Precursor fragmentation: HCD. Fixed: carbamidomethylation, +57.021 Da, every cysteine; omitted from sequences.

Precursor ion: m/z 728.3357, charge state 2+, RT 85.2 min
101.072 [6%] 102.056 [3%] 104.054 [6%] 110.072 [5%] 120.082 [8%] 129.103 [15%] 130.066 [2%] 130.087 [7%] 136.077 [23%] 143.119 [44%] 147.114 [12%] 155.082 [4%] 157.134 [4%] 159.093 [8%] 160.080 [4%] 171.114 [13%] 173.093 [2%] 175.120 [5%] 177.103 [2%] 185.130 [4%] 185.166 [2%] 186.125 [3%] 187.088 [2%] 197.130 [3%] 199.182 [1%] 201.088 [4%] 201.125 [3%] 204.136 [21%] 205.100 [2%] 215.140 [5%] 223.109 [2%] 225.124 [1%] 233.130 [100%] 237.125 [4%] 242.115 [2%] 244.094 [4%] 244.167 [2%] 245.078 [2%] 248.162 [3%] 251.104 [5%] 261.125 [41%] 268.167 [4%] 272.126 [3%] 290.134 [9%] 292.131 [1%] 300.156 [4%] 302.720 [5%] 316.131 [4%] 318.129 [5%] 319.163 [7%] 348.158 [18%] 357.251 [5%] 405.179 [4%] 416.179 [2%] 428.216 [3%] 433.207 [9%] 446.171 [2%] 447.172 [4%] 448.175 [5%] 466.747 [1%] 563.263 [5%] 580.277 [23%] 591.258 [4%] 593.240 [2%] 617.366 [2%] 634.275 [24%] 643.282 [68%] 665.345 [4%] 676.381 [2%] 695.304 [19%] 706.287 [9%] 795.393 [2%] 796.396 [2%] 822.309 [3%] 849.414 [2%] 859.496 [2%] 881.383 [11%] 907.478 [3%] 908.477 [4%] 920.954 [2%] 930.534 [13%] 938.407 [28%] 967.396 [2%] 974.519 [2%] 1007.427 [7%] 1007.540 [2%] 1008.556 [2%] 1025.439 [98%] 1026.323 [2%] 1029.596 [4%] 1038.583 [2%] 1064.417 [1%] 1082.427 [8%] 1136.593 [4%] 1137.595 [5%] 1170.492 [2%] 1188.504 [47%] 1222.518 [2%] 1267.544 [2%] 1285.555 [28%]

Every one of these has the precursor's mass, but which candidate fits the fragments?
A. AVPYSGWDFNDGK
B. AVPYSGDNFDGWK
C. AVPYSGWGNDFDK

Option A: AVPYSGWDFNDGK. Per candidate, the matched b and y ions number 15 for A, 9 for B and 11 for C.

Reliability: near certain, 99%
Peak assignments:
233.130,internal-PY-CO
1025.439,y9+
643.282,y11++
1188.504,y10+
143.119,a2+
261.125,internal-PY
1285.555,y11+
938.407,y8+
634.275,y11-H2O++
136.077,Imm-Y
580.277,y5+
204.136,y2+
695.304,y6+
348.158,y6++
129.103,y1-H2O+
171.114,b2+
147.114,y1+
881.383,y7+
433.207,y4+
706.287,internal-PYSGWD
159.093,Imm-W
120.082,Imm-F
319.163,y3+
1007.427,y9-H2O+
130.087,y1-NH3+
251.104,internal-YS
405.179,internal-PYSG
591.258,internal-PYSGW
268.167,b3+
197.130,internal-VP
186.125,y2-H2O+
1170.492,y10-H2O+
446.171,internal-SGWD
223.109,internal-YS-CO
416.179,y4-NH3+
1267.544,y11-H2O+